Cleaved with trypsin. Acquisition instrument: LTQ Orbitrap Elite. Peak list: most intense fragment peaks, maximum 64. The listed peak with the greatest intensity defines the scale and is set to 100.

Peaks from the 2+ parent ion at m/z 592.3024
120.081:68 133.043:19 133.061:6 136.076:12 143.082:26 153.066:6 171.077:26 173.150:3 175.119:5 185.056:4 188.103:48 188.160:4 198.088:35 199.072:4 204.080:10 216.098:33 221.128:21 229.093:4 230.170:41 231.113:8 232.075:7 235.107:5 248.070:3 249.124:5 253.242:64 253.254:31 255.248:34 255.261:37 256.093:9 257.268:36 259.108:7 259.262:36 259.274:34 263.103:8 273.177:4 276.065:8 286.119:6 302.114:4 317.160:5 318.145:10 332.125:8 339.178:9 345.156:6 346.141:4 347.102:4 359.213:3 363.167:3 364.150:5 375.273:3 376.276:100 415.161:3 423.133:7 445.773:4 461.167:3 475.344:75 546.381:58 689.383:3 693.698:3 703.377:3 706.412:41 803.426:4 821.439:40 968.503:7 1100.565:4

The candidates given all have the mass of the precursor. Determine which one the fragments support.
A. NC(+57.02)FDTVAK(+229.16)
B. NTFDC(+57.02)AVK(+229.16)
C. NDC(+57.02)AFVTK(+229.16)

Choice B, NTFDC(+57.02)AVK(+229.16). A count of matched b and y ions gives 2 for A, 8 for B and 1 for C.

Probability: 0.99
Ion assignments:
y1: 376.276
y2: 475.344
y3: 546.381
y4: 706.412
y5: 821.439
y6: 968.503
b2: 216.098
b3: 363.167
y4-NH3: 689.383
y5-H2O: 803.426
b2-H2O: 198.088
b2-NH3: 199.072
b3-H2O: 345.156
b3-NH3: 346.141
b4-NH3: 461.167
a2: 188.103
internal C(+57.02)A-CO: 204.080
internal TF-CO: 221.128
internal TF-H2O: 231.113
internal C(+57.02)A: 232.075
internal FD-CO: 235.107
internal DC(+57.02)-CO: 248.070
internal TF: 249.124
internal FD: 263.103
internal DC(+57.02): 276.065
internal DC(+57.02)A: 347.102
internal TFD: 364.150
internal FDC(+57.02): 423.133
imm F: 120.081
imm C(cam): 133.043
whole tag: 230.170